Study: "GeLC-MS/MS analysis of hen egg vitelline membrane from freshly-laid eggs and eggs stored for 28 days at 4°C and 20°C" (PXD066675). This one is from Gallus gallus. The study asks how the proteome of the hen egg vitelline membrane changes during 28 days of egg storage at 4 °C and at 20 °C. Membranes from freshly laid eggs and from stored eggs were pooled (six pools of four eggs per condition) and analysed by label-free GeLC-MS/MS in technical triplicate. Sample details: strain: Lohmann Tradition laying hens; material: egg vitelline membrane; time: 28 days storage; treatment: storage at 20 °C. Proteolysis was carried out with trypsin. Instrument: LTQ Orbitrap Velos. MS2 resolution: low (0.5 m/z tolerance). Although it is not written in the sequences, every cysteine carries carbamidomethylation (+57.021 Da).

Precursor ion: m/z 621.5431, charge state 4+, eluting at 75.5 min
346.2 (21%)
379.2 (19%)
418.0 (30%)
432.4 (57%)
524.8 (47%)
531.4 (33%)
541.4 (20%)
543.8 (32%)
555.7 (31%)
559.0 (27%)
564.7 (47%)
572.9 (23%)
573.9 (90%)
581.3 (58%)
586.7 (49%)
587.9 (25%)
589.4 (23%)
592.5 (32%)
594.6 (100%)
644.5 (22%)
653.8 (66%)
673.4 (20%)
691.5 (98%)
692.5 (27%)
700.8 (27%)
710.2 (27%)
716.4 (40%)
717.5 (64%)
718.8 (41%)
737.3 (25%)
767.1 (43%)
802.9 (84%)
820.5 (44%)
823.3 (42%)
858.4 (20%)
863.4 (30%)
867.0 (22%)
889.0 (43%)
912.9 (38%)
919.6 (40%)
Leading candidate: (-17.03)-QFCHSGYANGFALKVEPSQFGR 90%
PTMs: cyclisation to pyroglutamate on the N-terminus | Precursor mass error: -2.2 ppm | Intensity explained: 30% | Backbone bonds with an ion: 6 of 21 | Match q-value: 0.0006 | Protein match: Vitelline membrane outer layer protein 1 (VMO1, P41366) | Protein positions: 44-65 | Precursor neutral mass: 2482.143 Da
Assignments: 346.2: y(6)^2; 379.2: y(3); 432.4: b(7)^2; 524.8: b(9)^2; 541.4: y(15)^3; 555.7: b(15)^3; 673.4: y(6)-18; 691.5: y(6); 692.5: y(6) isotope; 718.8: y(13)^2 or b(13)^2; 820.5: y(7); 863.4: b(7); 919.6: y(8)